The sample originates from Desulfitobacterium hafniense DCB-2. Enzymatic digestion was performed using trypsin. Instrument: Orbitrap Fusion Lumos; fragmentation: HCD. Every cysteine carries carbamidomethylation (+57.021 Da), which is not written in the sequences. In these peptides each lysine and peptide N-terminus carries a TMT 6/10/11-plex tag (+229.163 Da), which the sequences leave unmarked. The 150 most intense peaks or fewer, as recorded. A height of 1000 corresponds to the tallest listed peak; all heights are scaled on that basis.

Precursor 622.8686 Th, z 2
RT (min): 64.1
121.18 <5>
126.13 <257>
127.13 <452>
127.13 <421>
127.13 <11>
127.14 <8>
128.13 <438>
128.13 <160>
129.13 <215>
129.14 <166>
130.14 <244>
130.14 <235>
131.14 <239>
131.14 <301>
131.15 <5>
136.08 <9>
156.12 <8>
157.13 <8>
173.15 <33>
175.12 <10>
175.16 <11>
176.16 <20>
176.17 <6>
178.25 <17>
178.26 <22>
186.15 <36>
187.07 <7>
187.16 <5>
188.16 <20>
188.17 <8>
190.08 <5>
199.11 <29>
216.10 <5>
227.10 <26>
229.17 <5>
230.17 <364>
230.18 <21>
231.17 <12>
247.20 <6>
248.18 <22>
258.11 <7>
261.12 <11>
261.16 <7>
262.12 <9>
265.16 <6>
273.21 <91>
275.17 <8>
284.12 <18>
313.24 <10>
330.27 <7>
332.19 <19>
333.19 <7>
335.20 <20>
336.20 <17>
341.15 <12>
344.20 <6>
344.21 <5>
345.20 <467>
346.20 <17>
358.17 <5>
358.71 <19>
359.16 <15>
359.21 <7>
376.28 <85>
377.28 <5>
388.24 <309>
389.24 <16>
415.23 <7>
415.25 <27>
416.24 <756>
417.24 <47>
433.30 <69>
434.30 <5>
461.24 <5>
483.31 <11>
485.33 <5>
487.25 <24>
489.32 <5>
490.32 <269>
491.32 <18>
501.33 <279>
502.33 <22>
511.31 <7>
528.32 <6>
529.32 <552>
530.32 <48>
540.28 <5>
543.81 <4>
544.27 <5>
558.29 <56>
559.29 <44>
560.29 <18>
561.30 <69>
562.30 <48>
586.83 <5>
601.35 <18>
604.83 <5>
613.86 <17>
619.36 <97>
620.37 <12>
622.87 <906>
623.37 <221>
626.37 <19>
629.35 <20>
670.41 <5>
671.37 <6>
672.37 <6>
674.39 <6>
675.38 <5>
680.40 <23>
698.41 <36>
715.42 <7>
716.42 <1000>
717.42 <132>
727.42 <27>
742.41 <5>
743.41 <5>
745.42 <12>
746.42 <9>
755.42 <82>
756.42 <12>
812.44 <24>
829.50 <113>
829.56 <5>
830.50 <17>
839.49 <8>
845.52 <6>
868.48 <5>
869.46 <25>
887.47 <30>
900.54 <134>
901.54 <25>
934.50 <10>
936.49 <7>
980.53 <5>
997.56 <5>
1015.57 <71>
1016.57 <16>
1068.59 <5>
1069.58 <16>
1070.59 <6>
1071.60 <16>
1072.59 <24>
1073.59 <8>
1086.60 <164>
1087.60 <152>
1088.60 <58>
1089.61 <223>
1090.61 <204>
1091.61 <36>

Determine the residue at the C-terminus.
K (lysine).

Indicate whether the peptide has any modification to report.
Nope.

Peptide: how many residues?
8 residues.

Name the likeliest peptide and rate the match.
DALPEGGK [secure]

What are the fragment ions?
716.42 [y5]; 622.87 [p++]; 416.24 [b2]; 529.32 [b3]; 345.20 [b1]; 127.13 [tag reporter]; 128.13 [tag reporter]; 127.13 [tag reporter]; 230.17 [intact tag]; 388.24 [a2]; 131.14 [tag reporter]; 501.33 [a3]; 490.32 [y3]; 126.13 [tag reporter]; 130.14 [tag reporter]; 131.14 [tag reporter]; 130.14 [tag reporter]; 623.37 [p++ isotope]; 129.13 [tag reporter]; 129.14 [tag reporter]; 128.13 [tag reporter]; 900.54 [y7]; 717.42 [y5 isotope]; 829.50 [y6]; 619.36 [y4]; 376.28 [y1]; 755.42 [b5]; 433.30 [y2]; 530.32 [b3 isotope]; 417.24 [b2 isotope]; 698.41 [y5-H2O]; 199.11 [int PE-CO]; 415.25 [y6++]; 727.42 [a5]; 227.10 [int PE]; 869.46 [b7]; 901.54 [y7 isotope]; 812.44 [b6]; 502.33 [a3 isotope]; 626.37 [b4]; 358.71 [y5++]; 491.32 [y3 isotope]; 601.35 [y4-H2O]; 284.12 [int PEG]; 613.86 [p-H2O++]; 346.20 [b1 isotope]; 830.50 [y6 isotope]; 389.24 [a2 isotope]; 231.17 [intact tag isotope]; 620.37 [y4 isotope]; 341.15 [int PEGG]; 756.42 [b5 isotope]; 127.13 [tag reporter]; 127.14 [tag reporter]; 187.07 [int EG]; 359.21 [y5++ isotope]; 511.31 [b3-H2O]; 131.15 [tag reporter]; 434.30 [y2 isotope]; 377.28 [y1 isotope]

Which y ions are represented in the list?
y1, y2, y3, y4, y5, y6 and y7.

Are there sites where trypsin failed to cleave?
Zero missed sites.

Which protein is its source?
histidine kinase (Dhaf_0197, B8FZI2), residues 335 to 342.

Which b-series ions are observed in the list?
b1, b2, b3, b4, b5, b6 and b7.